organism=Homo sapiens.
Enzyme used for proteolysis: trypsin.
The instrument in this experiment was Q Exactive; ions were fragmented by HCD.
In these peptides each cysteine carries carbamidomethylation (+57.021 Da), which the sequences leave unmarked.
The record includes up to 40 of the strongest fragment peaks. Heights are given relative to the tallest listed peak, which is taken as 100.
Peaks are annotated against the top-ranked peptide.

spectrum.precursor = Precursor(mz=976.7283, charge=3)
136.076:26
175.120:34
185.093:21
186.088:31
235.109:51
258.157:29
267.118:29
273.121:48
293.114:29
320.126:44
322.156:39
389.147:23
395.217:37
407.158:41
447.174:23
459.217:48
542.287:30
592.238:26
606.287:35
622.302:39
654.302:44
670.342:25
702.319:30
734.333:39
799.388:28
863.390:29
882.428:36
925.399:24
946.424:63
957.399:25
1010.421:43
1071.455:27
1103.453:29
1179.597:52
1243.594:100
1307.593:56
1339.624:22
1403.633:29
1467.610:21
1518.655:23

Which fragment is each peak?
ion	m/z
y1	175.120
y2	322.156
y3	459.217
y4	606.287
y6	863.390
y7	1010.421
y10	1307.593
y10^2	654.302
y11	1467.610
y15^2	957.399
y17^2	1103.453
b3	320.126
b4	407.158
b6	592.238
y2-CH4SO	258.157
y3-CH4SO	395.217
y4-CH4SO	542.287
y5-CH4SO	670.342
y6-CH4SO	799.388
y7-CH4SO	946.424
y10-CH4SO	1243.594
y10-CH4SO^2	622.302
y11-CH4SO	1403.633
y12-CH4SO	1518.655
y15-CH4SO^2	925.399
y17-CH4SO^2	1071.455
b4-H2O	389.147
internal-PS	185.093
internal-GQ	186.088
internal-FS	235.109
internal-SGQ	273.121
internal-YE	293.114
internal-TTED	447.174
internal-PSIM(+15.99)EQ	702.319
immonium Y	136.076

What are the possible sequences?
  GDFSGQMYETTEDCPSIM(+15.99)EQFHM(+15.99)R (prob. 0.99)

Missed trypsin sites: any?
No site was missed.

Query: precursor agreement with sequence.
Taking 976.7242 as the calculated m/z, the error equals +4.2 ppm.

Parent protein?
Gamma-crystallin S (CRYGS, P22914), residues 102 to 125.